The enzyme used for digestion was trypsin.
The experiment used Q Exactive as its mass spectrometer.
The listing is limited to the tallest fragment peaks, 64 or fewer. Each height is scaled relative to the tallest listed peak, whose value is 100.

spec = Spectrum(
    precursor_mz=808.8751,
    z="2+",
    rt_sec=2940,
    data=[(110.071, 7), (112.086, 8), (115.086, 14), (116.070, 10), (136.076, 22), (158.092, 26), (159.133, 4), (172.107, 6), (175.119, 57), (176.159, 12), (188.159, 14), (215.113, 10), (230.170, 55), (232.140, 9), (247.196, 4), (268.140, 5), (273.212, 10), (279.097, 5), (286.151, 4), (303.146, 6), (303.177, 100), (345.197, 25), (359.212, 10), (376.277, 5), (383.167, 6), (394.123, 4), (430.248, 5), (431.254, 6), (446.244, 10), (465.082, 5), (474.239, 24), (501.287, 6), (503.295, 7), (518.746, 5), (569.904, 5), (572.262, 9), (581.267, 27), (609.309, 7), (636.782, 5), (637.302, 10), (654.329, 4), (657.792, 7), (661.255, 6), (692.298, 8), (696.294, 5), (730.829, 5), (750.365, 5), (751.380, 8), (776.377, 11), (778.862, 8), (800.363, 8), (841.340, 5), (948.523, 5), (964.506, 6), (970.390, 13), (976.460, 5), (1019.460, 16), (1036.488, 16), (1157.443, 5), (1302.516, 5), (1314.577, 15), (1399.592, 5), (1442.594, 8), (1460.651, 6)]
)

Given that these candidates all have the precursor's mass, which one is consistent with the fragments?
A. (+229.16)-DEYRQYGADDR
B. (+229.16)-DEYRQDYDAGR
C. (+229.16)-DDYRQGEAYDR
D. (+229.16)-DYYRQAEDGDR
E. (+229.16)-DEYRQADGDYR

(+229.16)-DEYRQDYDAGR, candidate B. The b and y ions that match come to 7 for A, 14 for B, 3 for C, 3 for D and 7 for E.

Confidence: high, 99%
Annotation: imm R-17 at 112.086, imm Y at 136.076, y1-17 at 158.092, y1 at 175.119, y2-17 at 215.113, whole tag at 230.170, y2 at 232.140, DY internal at 279.097, y3-17 at 286.151, y3 at 303.177, b1 at 345.197, DYD internal at 394.123, a2 at 446.244, b2 at 474.239, b6^2 at 518.746, y9^2 at 572.262, y5 at 581.267, a3 at 609.309, y10^2 at 636.782, b3 at 637.302, b8^2 at 657.792, y6 at 696.294, b4-17 at 776.377, precursor-17^2 at 800.363, b6-17 at 1019.460, b6 at 1036.488, b8 at 1314.577